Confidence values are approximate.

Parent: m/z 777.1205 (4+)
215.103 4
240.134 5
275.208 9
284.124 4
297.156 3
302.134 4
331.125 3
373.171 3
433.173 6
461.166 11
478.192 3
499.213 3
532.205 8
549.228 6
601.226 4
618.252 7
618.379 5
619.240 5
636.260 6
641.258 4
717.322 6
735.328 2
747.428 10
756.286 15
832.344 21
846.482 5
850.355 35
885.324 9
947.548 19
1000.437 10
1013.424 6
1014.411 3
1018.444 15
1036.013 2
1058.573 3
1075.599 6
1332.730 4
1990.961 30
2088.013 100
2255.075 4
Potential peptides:
1) QSDFASVDPAPPMAEDDEKQTVETLEKK, secure, 99%
Modified residues: none | Calculated mass: 3104.4496 Da | Precursor error: +1.1 ppm | Intensity explained: 85% | Bond coverage: 15 of 27 | Source protein: Deoxyhypusine hydroxylase (LIA1, A0A8S9A426) | Taxon: Sordaria macrospora | Precursor neutral mass: 3104.453 Da
Fragment ions: y18 at 2088.013 | b8 at 850.355 | y17 at 1990.961 | b8-18 at 832.344 | y8 at 947.548 | b10 at 1018.444 | b4-17 at 461.166 | b10-18 at 1000.437 | y6 at 747.428 | y2 at 275.208 | b5-17 at 532.205 | b6-18 at 618.252 | b5 at 549.228 | y9 at 1075.599 | b7-18 at 717.322 | b6 at 636.260 | y7 at 846.482 | y5 at 618.379 | b6-17 at 619.240 | int. DPA at 284.124 | int. PPMAED at 641.258 | int. VD at 215.103 | y11 at 1332.730 | int. SVD at 302.134 | y9-17 at 1058.573 | b3 at 331.125 | int. DEK at 373.171 | b4 at 478.192 | b7 at 735.328

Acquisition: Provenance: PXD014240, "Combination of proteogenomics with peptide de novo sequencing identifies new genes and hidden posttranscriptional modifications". Taxonomy: Sordaria macrospora. Recorded for this sample: strain: R19027 (wild type); genotype: wild type; genome: PRJNA391581; material: mycelium; time: 7 days; medium: BMM liquid medium; method: trypsin digestion, pH 8. Proteins were cut into peptides with trypsin.